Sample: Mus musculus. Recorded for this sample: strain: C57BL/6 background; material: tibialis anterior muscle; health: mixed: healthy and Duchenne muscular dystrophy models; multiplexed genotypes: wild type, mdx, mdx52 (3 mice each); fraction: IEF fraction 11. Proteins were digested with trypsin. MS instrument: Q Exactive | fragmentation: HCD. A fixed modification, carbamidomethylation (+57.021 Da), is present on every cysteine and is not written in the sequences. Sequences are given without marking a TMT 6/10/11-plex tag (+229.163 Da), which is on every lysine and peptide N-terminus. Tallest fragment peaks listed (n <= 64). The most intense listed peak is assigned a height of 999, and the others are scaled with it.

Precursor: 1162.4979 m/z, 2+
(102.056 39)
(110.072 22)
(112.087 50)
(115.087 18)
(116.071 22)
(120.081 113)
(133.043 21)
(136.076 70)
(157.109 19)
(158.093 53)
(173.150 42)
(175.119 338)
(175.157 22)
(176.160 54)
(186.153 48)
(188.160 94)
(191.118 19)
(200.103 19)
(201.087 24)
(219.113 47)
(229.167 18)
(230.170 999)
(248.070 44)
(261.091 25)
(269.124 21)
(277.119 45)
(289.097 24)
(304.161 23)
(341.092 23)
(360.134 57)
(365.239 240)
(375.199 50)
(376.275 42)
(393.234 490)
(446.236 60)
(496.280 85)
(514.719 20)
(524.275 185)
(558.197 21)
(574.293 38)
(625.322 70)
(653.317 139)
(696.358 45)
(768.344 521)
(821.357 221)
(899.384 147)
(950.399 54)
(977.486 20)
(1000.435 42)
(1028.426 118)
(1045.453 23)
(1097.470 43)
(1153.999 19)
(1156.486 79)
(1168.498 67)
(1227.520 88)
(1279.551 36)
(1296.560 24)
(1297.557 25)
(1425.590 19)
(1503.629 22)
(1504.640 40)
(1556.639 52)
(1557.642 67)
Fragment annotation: 175.119 y1, 304.161 y2, 375.199 y3, 446.236 y4, 574.293 y5, 821.357 y7, 950.399 y8, 1097.470 y9, 1168.498 y10, 1296.560 y11, 1556.639 y13, 393.234 b1, 524.275 b2, 653.317 b3, 768.344 b4, 899.384 b5, 1028.426 b6, 1156.486 b7, 1227.520 b8, 1503.629 b10, 157.109 y1-H2O, 158.093 y1-NH3, 365.239 a1, 496.280 a2, 625.322 a3, 1000.435 a6, 191.118 internal-AF-CO, 200.103 internal-QA, 201.087 internal-AE, 219.113 internal-AF, 248.070 internal-SC, 261.091 internal-ME, 277.119 internal-FE, 289.097 internal-CQ, 360.134 internal-CQA, 102.056 imm(E), 112.087 imm(R-NH3), 120.081 imm(F), 133.043 imm(C(cam)), 136.076 imm(Y), 230.170 intact tag, 1297.557 y11 13C, 1504.640 b10 13C, 1557.642 y13 13C
Peptide matches: {"YMEDMEQAFESCQAAER": "99%"}
Molecular formula: C93[13C]4H147N24[15N]O35S3; Cleavages seen: 15 of 16; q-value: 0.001; From protein: Protein kinase C and casein kinase II substrate protein 3 (Pacsin3, Q99JB8); Residues: 220-236; Protein's organism: Mus musculus